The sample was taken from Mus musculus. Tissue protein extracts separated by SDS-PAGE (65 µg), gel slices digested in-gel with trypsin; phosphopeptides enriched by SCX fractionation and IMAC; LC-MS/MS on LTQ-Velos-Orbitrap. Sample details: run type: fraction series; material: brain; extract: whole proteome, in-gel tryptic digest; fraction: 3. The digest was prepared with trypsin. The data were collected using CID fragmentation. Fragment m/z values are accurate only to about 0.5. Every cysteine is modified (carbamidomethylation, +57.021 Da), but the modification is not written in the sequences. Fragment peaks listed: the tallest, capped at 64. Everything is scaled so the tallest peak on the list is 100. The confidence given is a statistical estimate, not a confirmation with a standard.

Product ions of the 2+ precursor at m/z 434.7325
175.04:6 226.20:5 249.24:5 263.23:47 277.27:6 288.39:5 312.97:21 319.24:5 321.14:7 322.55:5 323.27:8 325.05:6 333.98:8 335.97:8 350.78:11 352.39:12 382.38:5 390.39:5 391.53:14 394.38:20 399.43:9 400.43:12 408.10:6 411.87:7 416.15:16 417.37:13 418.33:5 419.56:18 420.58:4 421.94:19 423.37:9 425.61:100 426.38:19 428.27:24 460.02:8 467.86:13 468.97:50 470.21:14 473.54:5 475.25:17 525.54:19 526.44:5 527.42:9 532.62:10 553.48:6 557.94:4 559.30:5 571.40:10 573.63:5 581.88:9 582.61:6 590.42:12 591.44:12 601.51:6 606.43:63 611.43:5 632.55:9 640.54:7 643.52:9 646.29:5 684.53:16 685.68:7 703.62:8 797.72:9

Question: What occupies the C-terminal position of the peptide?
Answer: Phenylalanine, F.

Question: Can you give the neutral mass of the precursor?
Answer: The m/z less the proton mass (1.00728), all multiplied by 2, is 867.450 Da.

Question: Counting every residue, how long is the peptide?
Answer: 8 residues long.

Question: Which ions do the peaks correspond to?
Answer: {"y2 +PF": 263.23, "y4 +PD": 475.25, "y6 +PA": 643.52, "b2 +KP": 226.20, "b3 +P": 323.27, "b4 +A": 394.38, "b6 +PD": 606.43, "b7 +P": 703.62, "parent-H2O++": 425.61}

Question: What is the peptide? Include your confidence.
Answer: KPPAPDPF
Probability: 90%

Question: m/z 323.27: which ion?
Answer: The ion at m/z 323.27 is b3, corresponding to the first 3 residues (KPP), charge 1+.

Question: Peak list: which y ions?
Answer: y2, y4 and y6.

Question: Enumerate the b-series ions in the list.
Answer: b2, b3, b4, b6 and b7.

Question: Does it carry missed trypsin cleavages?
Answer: Missed cleavages: none.